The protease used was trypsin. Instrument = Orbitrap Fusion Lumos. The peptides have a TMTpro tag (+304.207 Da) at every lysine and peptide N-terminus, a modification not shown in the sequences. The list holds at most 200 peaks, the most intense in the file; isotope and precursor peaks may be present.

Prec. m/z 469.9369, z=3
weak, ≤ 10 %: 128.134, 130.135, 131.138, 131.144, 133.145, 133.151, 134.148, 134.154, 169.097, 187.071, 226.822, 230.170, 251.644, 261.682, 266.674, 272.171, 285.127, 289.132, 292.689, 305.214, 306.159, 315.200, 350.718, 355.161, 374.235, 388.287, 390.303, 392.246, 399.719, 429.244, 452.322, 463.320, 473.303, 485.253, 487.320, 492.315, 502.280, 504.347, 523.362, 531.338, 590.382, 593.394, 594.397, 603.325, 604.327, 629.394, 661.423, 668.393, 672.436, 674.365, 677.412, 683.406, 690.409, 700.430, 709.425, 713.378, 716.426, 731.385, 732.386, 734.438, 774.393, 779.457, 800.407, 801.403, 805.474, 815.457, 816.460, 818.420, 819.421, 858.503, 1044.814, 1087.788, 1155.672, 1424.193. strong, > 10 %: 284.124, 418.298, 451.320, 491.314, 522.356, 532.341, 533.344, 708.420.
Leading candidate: SVVSGATPVMR - 99%
Modifications: only the fixed ones
Calculated monoisotopic mass: 1406.7876 Da
Error: +0.9 ppm
Matched intensity: 29%
Neutral mass: 1406.789 Da
Stretches of unproven order: P8-V9, M10-R11
Assignments: b_2 = 491.314 | tag reporter = 131.138 | y_4 = 502.280 | b_1 = 392.246 | tag reporter = 131.144 | tag reporter = 133.145 | tag reporter = 130.135 | tag reporter = 128.134 | cleaved tag = 305.214 | tag reporter = 133.151 | tag reporter = 134.148 | y_8 = 818.420 | b_3 = 590.382 | tag reporter = 134.154 | y_7 = 731.385 | a_2 = 463.320 | y_5 = 603.325 | y_8-H2O = 800.407 | b_5 = 734.438 | b_2-H2O = 473.303 | y_6 = 674.365 | y_4-NH3 = 485.253 | b_2 13C = 492.315 | y_4^2+ = 251.644 | b_4 = 677.412 | y_8 13C = 819.421 | y_2-NH3 = 289.132 | y_2 = 306.159 | b_6 = 805.474 | y_7 13C = 732.386 | y_7-H2O = 713.378 | b_5-H2O = 716.426 | y_5 13C = 604.327
Probable second peptide in the scan: LNPADAAK, 3+, precursor 469.95. Ions: y_1 = 451.320 | y_2 = 522.356 | b_2 = 532.341 | y_3 = 593.394 | b_3 = 629.394 | b_4 = 700.430 | y_4 = 708.420 | y_5 = 779.457 | b_5 = 815.457